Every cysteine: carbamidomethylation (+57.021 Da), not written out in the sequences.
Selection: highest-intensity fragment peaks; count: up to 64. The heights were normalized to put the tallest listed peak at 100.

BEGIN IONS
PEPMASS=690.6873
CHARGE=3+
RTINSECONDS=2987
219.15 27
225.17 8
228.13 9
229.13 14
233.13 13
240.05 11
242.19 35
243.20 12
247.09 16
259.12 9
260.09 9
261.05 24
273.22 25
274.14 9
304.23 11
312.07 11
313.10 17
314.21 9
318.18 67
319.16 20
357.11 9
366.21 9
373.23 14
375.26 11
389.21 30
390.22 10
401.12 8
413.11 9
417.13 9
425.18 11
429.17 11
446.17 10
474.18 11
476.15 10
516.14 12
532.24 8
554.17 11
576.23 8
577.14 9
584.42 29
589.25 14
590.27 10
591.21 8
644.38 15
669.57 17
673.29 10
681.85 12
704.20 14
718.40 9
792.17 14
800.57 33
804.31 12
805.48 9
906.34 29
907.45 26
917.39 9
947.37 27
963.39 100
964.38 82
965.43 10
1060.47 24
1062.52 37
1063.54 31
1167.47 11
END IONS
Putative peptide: AGLVEQANGGILFMDEIHR
Probability correct: 0.99
Precursor mass error: +1.8 ppm; Explained intensity: 14%; Bond coverage: 6 of 18; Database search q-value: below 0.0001
Fragment ions:
m/z 242.19: b_3
m/z 425.18: y_3
m/z 644.38: y_11^2
m/z 669.57: y_5 or b_7
m/z 800.57: y_6
m/z 947.37: y_7
m/z 1060.47: y_8

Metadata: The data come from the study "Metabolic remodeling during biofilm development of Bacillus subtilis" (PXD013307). The origin of the sample is Bacillus subtilis subsp. subtilis NCIB 3610 = ATCC 6051 = DSM 10. Sample conditions: strain: NCIB 3610; material: pellicle biofilm cells; time: 28 h. The digest was prepared with trypsin. Note that fragmentation was by HCD. Fragment tolerance: 0.5 m/z.